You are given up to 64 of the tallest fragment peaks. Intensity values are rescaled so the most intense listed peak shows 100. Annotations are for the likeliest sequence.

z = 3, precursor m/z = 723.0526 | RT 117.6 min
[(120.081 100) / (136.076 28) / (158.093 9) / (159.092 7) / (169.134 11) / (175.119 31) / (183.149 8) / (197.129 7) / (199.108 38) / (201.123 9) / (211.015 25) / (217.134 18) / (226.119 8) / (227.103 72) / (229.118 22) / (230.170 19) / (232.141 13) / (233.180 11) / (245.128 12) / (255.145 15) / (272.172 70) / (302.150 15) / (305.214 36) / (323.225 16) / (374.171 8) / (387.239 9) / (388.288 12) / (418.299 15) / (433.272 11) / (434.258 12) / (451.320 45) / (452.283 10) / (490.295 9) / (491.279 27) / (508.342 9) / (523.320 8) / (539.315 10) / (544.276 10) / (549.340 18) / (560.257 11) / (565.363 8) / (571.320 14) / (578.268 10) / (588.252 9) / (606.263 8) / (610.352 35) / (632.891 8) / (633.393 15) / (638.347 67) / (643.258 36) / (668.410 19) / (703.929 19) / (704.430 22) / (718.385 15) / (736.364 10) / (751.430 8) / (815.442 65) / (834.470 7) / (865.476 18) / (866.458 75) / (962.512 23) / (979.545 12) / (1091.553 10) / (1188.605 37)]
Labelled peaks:
ion	m/z
y1 +R	175.119
y2 +P	272.172
y5 +GLE	571.320
y6 +F	718.385
y7 +P	815.442
y8 +F	962.512
y9 +E	1091.553
y10 +P	1188.605
b1 +[TMTpro]-Q[Deamidated]	434.258
b2 +G	491.279
b3 +F	638.347
b4 +I	751.430
b5 +D	866.458
b6 +L	979.545
y1-NH3	158.093
y2-NH3	255.145
a3	610.352
int(PE-CO)	199.108
int(ID-CO)	201.123
int(FP-CO)	217.134
int(PE)	227.103
int(ID)	229.118
int(FP)	245.128
int(PFG)	302.150
int(PEF)	374.171
int(PFGLE)	544.276
Imm-F	120.081
whole tag	305.214
Top hit: [TMTpro]-Q[Deamidated]GFIDLPEFPFGLEPR (98%)
Precursor error: +1.7 ppm; Explained intensity: 63%; Backbone bonds with an ion: 13 of 15; Residues the ladder does not order: G12-E14

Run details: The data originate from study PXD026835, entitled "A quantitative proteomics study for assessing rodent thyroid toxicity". The material is from Rattus norvegicus. Experimental condition: strain: Wistar (RjHan:WI), male; material: liver; fraction: 2. Peptides were produced with trypsin as the protease. Instrument used: Q Exactive HF. Fragmentation used: HCD.